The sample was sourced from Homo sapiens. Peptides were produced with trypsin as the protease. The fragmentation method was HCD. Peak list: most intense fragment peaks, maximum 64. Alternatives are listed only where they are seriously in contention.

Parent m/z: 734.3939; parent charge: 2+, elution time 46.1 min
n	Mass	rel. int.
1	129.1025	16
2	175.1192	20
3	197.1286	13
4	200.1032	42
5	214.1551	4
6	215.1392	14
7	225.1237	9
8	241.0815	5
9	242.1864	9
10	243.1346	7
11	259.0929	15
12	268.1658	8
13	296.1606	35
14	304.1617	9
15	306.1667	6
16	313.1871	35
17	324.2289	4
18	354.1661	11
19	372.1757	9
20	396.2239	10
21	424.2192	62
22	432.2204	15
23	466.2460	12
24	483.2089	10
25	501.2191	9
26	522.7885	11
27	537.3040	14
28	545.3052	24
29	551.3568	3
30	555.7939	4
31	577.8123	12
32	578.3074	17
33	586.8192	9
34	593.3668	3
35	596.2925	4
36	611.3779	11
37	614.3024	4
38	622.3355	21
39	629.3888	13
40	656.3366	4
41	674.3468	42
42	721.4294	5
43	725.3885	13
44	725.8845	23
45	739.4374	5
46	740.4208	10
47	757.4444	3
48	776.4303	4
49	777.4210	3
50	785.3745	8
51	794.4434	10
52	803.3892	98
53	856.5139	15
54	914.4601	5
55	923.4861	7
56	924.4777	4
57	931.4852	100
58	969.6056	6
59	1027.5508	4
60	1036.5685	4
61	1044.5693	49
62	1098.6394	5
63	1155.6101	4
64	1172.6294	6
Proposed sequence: [Gln->pyro-Glu]-QIAQLKEELQER 99%
Mods: cyclisation to pyroglutamate on the N-terminus
Molecular formula: C63H106N18O22
Calculated mass: 1466.7729 Da
Precursor error: +0.2 ppm
Backbone bonds with an ion: 10 of 11
Source protein: Chondroitin sulfate N-acetylgalactosaminyltransferase 1 (CSGALNACT1, Q8TDX6)
Organism: Homo sapiens
Measured neutral mass: 1466.773 Da
Residues whose order the peaks leave open: Q1-I2
Marked peaks:
y(1)	175.12
a(2)	197.13
internal AQ	200.10
internal EL-28	215.14
b(2)	225.12
internal EE-18	241.08
internal LK	242.19
internal EL	243.13
internal EE	259.09
a(3)	268.17
b(3)	296.16
y(2)	304.16
internal IAQ	313.19
internal EEL-18	354.17
internal EEL	372.18
a(4)	396.22
b(4)	424.22
y(3)	432.22
y(7)^2	466.25
y(8)^2	522.79
b(5)	537.30
y(4)	545.31
y(9)-18^2	577.81
y(9)-17^2	578.31
y(9)^2	586.82
y(10)^2	622.34
y(5)-18	656.34
y(5)	674.35
precursor-18^2	725.39
precursor-17^2	725.88
b(7)-18	776.43
b(7)-17	777.42
y(6)-18	785.37
b(7)	794.44
y(6)	803.39
y(7)-17	914.46
b(8)	923.49
y(7)	931.49
y(8)-17	1027.55
b(9)	1036.57
y(8)	1044.57
y(9)-17	1155.61
y(9)	1172.63